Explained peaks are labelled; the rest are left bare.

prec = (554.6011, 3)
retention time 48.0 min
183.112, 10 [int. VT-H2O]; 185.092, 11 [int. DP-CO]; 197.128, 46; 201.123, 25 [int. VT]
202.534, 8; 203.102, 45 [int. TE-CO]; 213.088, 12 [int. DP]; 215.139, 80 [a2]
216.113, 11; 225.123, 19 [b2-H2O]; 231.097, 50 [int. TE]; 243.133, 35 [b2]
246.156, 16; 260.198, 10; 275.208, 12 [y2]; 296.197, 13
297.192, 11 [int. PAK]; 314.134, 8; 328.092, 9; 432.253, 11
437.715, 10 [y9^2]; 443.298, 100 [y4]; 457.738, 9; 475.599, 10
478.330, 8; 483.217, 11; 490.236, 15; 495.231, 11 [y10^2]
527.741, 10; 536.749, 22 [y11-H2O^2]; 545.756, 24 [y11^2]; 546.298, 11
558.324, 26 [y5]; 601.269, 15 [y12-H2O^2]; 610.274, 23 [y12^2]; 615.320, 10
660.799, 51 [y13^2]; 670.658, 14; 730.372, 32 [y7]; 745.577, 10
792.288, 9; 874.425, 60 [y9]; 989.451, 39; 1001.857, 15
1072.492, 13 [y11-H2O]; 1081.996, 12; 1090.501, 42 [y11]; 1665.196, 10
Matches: {"ELVTETDGSGDDPAKK": "confident"}
Modified residues: none | Formula: C68H112N18O30 | Matched intensity: 69% | Bonds covered: 10 of 15 | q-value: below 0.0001 | Source protein: Glutathione-regulated potassium-efflux system protein KefC, putative (CT0716, Q8KEH3) | Order not fixed by the main ion series: E1-L2, G8-S9, G10-D11, P13-A14

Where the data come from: This sample is of Chlorobaculum tepidum TLS origin. Conditions of this sample: material: whole cell lysate; time: 40 hours post incubation. Enzymatic digestion was performed using trypsin. Peptides were fragmented with HCD.